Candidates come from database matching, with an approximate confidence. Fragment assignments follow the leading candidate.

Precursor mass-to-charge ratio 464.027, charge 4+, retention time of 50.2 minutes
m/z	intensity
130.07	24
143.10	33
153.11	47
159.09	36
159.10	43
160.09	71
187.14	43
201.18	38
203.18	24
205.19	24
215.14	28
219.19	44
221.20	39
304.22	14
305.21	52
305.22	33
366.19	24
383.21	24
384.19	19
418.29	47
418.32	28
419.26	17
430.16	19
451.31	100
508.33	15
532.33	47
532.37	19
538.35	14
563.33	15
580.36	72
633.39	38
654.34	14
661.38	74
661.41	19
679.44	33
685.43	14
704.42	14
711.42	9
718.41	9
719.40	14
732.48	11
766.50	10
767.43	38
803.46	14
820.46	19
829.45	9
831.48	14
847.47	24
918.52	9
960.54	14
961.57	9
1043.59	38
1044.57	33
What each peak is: 451.31 [y1], 580.36 [y2], 679.44 [y3], 718.41 [y9^2], 418.29 [b1], 532.33 [b2], 661.38 [b3], 847.47 [b4], 960.54 [b5], 563.33 [y2-NH3], 661.41 [y3-H2O], 829.45 [b4-H2O], 1043.59 [b6-H2O], 1044.57 [b6-NH3], 633.39 [a3]
Top hit: [iTRAQ8plex]-INEWLTLVEK[iTRAQ8plex] (secure, 99%)
Mods: an iTRAQ 8-plex tag on the N-terminus and an iTRAQ 8-plex tag on K10 | Theoretical neutral mass: 1852.0920 Da | Cleavages seen: 8 of 9 | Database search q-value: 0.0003 | Observed mass: 1852.079 Da

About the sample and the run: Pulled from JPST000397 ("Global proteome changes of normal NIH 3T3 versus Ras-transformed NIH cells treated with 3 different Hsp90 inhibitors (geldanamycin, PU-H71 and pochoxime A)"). Species sampled: Mus musculus. Sample conditions: material: cultured fibroblast cells; time: 24 h treatment; medium: DMEM with 10% fetal bovine serum; mixed in run: normal NIH-3T3 and Ras-transformed NIH-3T3 cells treated with vehicle (DMSO), geldanamycin, PU-H71 or pochoxime A. Digestion: trypsin. Which instrument? TripleTOF 5600.